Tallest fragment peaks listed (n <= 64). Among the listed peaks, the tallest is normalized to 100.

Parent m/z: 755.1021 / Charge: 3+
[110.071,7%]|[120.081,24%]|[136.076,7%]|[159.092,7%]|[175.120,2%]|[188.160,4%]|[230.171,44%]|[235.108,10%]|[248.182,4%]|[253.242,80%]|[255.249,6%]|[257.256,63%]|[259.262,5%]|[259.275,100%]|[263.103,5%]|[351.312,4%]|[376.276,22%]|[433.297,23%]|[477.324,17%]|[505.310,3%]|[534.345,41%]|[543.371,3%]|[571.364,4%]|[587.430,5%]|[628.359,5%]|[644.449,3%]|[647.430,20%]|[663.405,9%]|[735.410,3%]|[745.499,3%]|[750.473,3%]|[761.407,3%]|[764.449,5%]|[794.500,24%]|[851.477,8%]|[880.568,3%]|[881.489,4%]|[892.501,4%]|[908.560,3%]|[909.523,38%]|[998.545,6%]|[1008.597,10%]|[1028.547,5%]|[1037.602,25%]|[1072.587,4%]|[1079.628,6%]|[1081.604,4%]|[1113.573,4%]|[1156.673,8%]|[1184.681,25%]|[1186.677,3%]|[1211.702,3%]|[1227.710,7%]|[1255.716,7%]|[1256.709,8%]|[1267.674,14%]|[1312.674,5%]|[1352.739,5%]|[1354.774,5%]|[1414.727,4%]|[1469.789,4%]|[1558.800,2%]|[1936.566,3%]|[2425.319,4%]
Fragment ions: 120.081 imm(F), 136.076 imm(Y), 230.171 tag ion, 376.276 y1, 433.297 y2, 534.345 y3, 587.430 b1, 628.359 b7²⁺, 644.449 b2, 647.430 y4, 735.410 b9²⁺, 745.499 b3, 794.500 y5, 880.568 a4, 892.501 y6-NH3, 908.560 b4, 909.523 y6, 1008.597 y7, 1037.602 b5, 1079.628 y8, 1156.673 a6, 1184.681 b6, 1227.710 a7, 1255.716 b7, 1256.709 b7 M+1, 1354.774 b8, 1469.789 b9
Best candidate: [TMT6plex]-K[TMT6plex]GTYEFAVN[Deamidated]FITGK[TMT6plex] - 99%
PTMs: a TMT 6/10/11-plex tag on the N-terminus, a TMT 6/10/11-plex tag on K1, deamidation on N9 and a TMT 6/10/11-plex tag on K14
Formula: C98[13C]12H170N19[15N]3O28
Mass error: -1.1 ppm
Explained intensity: 47%
Species: Mytilus galloprovincialis
Observed mass: 2262.284 Da
Order not fixed by the main ion series: none

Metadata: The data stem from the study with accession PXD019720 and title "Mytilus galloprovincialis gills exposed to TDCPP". Material from Mytilus galloprovincialis was analysed. Recorded for this sample: run type: fraction series; material: gills; mixed conditions: control, solvent control (acetone) and TDCPP 10 µg/L at 7 and 28 days; extract: high pH reversed-phase peptide fraction; fraction: fraction 7. Digestion enzyme: trypsin. Instrument | LTQ Orbitrap Elite.